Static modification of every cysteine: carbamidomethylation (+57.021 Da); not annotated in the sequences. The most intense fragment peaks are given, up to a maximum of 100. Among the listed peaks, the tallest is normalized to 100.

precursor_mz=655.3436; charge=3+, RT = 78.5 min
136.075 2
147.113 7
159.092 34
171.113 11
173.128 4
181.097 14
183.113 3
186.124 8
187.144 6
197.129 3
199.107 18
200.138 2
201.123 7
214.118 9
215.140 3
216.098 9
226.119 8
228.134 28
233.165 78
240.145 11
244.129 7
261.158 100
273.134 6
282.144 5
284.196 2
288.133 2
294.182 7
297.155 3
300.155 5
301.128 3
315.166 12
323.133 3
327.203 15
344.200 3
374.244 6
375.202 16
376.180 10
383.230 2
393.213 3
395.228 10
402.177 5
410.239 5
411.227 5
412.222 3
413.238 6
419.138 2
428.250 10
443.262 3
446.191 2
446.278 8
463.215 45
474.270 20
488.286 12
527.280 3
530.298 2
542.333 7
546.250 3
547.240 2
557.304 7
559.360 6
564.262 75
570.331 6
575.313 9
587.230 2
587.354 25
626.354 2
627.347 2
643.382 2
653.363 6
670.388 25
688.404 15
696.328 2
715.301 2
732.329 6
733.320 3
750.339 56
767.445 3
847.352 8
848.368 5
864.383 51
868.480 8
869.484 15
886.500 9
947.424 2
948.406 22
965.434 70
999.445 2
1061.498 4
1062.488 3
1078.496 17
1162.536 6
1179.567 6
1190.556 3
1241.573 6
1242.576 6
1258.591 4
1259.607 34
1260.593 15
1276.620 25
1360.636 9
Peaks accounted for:
147.113 y1
376.180 y3
463.215 y4
564.262 y5
750.339 y6
864.383 y7
965.434 y8
1179.567 y10
1276.620 y11
261.158 b2
374.244 b3
488.286 b4
587.354 b5
688.404 b6
886.500 b8
244.129 y2-NH3
446.191 y4-NH3
546.250 y5-H2O
547.240 y5-NH3
732.329 y6-H2O
733.320 y6-NH3
847.352 y7-NH3
947.424 y8-H2O
948.406 y8-NH3
1061.498 y9-NH3
1162.536 y10-NH3
1258.591 y11-H2O
1259.607 y11-NH3
1360.636 y12-NH3
570.331 b5-NH3
670.388 b6-H2O
767.445 b7-H2O
868.480 b8-H2O
869.484 b8-NH3
233.165 a2
559.360 a5
171.113 int. TP-CO
173.128 int. VT-CO
181.097 int. TP-H2O
183.113 int. VT-H2O
186.124 int. NV-CO
187.144 int. TI-CO
197.129 int. TI-H2O
199.107 int. TP
200.138 int. LN-CO
201.123 int. VT
214.118 int. NV
215.140 int. TI
216.098 int. TN
228.134 int. LN
273.134 int. NW-CO
282.144 int. TPT-H2O
288.133 int. WT
297.155 int. NVT-H2O
300.155 int. TPT
301.128 int. NW
315.166 int. NVT
327.203 int. LNV
375.202 int. FLN
402.177 int. TNW
413.238 int. TPTI
428.250 int. LNVT
474.270 int. FLNV
527.280 int. PTITN
159.092 imm(W)
First choice: IFLNVTPTITNWTSDNK (high)
Share of listed intensity explained: 85%
Cleavages seen: 14 of 16
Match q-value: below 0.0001
From protein: Trafficking protein particle complex subunit BET3 (SMACR_07650, A0A8S8ZV87)
Position in protein: 164-180
Measured neutral mass: 1963.009 Da

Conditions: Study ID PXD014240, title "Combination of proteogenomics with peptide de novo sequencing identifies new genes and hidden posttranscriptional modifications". Species sampled: Sordaria macrospora. Recorded for this sample: strain: R19027 (wild type); genotype: wild type; genome: PRJNA391581; material: mycelium; time: 7 days; medium: BMM liquid medium; method: trypsin digestion, pH 8. Cleaved with trypsin.